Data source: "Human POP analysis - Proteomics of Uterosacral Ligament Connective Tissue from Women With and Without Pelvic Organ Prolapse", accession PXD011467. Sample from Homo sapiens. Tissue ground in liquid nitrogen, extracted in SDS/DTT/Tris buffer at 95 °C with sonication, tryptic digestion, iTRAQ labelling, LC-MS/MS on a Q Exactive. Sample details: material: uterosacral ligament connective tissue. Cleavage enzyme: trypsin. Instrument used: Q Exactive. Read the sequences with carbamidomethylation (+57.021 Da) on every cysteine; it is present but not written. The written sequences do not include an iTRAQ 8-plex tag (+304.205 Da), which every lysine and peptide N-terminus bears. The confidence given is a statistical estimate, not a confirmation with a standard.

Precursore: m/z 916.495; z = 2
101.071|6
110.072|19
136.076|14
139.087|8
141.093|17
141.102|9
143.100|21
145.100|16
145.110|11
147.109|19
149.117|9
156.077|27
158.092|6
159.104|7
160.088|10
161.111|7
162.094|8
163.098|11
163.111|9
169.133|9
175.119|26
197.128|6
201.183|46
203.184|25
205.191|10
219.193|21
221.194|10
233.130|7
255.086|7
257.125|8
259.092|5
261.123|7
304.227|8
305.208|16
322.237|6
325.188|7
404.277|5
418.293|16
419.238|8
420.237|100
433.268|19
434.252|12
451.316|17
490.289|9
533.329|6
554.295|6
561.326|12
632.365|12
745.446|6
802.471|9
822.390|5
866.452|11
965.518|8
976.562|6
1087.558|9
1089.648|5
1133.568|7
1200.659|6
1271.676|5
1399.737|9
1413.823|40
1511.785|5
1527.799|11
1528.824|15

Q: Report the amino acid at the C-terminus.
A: Arginine, i.e. R.

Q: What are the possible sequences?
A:
#1 QGAAIGIPYFTAYR, probability 0.90

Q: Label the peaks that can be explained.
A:
immonium Q: 101.071
immonium Y: 136.076
y1-NH3: 158.092
y1: 175.119
b1: 433.268
b2: 490.289
a3: 533.329
b3: 561.326
b4: 632.365
b5: 745.446
b6: 802.471
y9: 1087.558
y10: 1200.659
y11: 1271.676
y13: 1399.737

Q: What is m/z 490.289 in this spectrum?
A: m/z 490.289 is due to b2, that is, the first 2 residues (QG), charge 1+.

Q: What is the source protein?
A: Quinone oxidoreductase (CRYZ, Q08257), residues 125 to 138.